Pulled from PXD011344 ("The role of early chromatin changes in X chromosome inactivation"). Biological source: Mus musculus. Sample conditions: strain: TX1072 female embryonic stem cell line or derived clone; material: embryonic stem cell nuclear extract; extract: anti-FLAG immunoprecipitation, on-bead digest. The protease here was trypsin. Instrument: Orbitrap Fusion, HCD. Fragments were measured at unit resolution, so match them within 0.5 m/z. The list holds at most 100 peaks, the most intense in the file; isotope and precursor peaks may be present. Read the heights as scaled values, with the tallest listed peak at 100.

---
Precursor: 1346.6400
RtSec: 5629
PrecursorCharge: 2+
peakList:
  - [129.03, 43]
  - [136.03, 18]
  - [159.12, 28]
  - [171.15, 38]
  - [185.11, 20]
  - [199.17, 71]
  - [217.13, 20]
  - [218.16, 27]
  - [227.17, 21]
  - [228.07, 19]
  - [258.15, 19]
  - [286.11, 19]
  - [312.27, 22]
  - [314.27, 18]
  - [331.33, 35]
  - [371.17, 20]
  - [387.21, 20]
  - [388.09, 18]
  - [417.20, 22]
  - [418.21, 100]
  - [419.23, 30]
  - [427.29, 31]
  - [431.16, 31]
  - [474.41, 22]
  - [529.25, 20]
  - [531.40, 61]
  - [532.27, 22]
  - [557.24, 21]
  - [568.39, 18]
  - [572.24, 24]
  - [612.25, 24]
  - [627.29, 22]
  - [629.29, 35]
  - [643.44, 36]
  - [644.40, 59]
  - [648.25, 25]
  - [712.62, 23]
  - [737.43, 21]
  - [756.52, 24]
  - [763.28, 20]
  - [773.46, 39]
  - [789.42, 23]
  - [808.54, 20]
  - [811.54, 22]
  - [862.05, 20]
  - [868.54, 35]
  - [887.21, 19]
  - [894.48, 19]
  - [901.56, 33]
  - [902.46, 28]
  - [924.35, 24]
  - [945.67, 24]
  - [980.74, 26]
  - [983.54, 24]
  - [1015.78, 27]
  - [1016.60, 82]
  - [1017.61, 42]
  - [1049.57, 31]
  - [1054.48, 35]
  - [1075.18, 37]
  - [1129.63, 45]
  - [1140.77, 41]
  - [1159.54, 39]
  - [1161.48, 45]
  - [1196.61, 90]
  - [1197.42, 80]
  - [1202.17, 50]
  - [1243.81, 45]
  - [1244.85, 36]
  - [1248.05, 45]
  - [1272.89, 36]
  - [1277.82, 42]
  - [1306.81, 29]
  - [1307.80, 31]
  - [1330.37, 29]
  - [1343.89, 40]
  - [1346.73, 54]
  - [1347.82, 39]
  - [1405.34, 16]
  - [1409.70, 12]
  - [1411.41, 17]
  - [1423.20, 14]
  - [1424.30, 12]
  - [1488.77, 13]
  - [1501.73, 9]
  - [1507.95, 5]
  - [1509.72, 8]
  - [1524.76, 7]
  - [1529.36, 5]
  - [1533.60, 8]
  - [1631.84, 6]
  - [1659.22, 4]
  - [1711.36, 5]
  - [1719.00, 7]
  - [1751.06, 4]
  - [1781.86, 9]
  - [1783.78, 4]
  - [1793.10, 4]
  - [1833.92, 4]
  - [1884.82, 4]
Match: VVIDSDTEDSGSDENLDQELLSLAK
Estimated confidence: secure
Runners-up: -
PTMs: none; Molecular formula: C111H182N28O49; Intensity explained: 37%; Cleavages seen: 17 of 24; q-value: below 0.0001; Observed mass: 2691.265 Da; Order not fixed by the main ion series: S5-D6, T7-E8, G11-E14, A24-K25
Interpreted peaks: 129.03 [y1-H2O], 171.15 [a2], 199.17 [b2], 218.16 [y2], 312.27 [b3], 314.27 [y3-NH3], 331.33 [y3], 418.21 [y4], 419.23 [y4 isotope], 427.29 [b4], 531.40 [y5], 532.27 [y5 isotope], 612.25 [b6-NH3], 629.29 [b6], 644.40 [y6], 756.52 [y7-NH3], 773.46 [y7], 901.56 [y8], 1016.60 [y9], 1017.61 [y9 isotope], 1129.63 [y10], 1243.81 [y11], 1244.85 [y11 isotope], 1248.05 [y23^2+], 1631.84 [y15], 1719.00 [y16], 1833.92 [y17]